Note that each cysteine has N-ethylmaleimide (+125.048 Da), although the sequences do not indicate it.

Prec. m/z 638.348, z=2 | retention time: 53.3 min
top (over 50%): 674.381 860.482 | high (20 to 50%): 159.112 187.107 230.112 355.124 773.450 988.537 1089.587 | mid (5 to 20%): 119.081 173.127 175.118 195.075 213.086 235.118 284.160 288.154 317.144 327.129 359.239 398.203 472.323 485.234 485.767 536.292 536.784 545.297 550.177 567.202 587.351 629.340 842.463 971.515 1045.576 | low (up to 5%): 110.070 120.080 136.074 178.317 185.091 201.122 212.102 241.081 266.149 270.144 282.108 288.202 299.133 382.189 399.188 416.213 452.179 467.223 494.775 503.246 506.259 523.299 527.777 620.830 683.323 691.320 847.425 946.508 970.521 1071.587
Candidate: SVTQSVSDLALR
Posterior probability: 99%
Competing matches: none found
Mods: none; Molecular formula: C53H94N16O20; Matched intensity: 74%; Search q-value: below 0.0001; Precursor neutral mass: 1274.681 Da; Residues the ladder does not order: S1-V2
Peak assignments: 175.118 y1+; 288.202 y2+; 359.239 y3+; 472.323 y4+; 587.351 y5+; 674.381 y6+; 773.450 y7+; 860.482 y8+; 988.537 y9+; 494.775 y9++; 1089.587 y10+; 545.297 y10++; 187.107 b2+; 288.154 b3+; 416.213 b4+; 503.246 b5+; 842.463 y8-H2O+; 970.521 y9-H2O+; 971.515 y9-NH3+; 485.767 y9-H2O++; 536.292 y10-H2O++; 536.784 y10-NH3++; 270.144 b3-H2O+; 398.203 b4-H2O+; 399.188 b4-NH3+; 485.234 b5-H2O+; 159.112 a2+; 629.340 precursor-H2O++; 173.127 VT-CO internal; 201.122 VT internal; 212.102 TQ-H2O internal; 230.112 TQ internal; 299.133 TQS-H2O internal; 317.144 TQS internal

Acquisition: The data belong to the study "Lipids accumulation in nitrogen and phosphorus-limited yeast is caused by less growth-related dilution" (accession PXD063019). The study covers Yarrowia lipolytica and Rhodotorula toruloides. Sample conditions: strain: IFO0880; material: cells; method: label-free data-dependent acquisition, Orbitrap Fusion Lumos. Digestion of the proteins employed trypsin. These are HCD spectra.